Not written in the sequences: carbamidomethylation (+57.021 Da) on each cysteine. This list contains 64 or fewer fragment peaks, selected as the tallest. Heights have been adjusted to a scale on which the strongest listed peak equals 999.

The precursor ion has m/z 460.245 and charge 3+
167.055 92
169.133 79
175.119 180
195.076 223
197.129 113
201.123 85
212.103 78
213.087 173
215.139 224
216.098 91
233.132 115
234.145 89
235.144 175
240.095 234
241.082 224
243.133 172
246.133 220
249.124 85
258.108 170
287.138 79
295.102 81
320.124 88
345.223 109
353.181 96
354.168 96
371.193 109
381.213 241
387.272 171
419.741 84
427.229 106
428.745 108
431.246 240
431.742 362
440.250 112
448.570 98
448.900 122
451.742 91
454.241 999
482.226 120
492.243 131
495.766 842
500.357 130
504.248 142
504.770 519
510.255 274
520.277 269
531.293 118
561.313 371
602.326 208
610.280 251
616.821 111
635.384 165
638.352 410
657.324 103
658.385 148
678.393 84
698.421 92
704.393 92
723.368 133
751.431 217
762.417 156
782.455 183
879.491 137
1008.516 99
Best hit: QEIEQIKEFSK, probability 0.99
PTMs: none
Intensity explained: 55%
Bonds covered: 8 of 10
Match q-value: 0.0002
Source protein: 4-hydroxy-tetrahydrodipicolinate reductase (dapB, O67061)
Location: 107-117
Taxon: Aquifex aeolicus
Peak identities:
  454.241 prec-H2O^3
  495.766 y8-H2O^2
  504.770 y8^2
  638.352 y5
  561.313 y9^2
  510.255 y4
  610.280 b5-H2O
  381.213 y3
  431.246 y7-H2O^2
  240.095 b2-H2O
  241.082 b2-NH3
  215.139 internal EI-CO
  751.431 y6
  243.133 internal EI
  258.108 b2
  879.491 y7
  723.368 b6-H2O
  492.243 y4-H2O
  482.226 b4-H2O
  440.250 y7^2
  371.193 b3
  353.181 b3-H2O
  354.168 b3-NH3
  234.145 y2

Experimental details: The material is from Aquifex aeolicus. Recorded for this sample: strain: VF5; material: cells; medium: SME mineral medium with H2/CO2 and thiosulfate; time: late exponential phase; extract: soluble fraction. The proteins had been digested by trypsin. For these measurements the instrument was Q Exactive and fragmentation was done by HCD.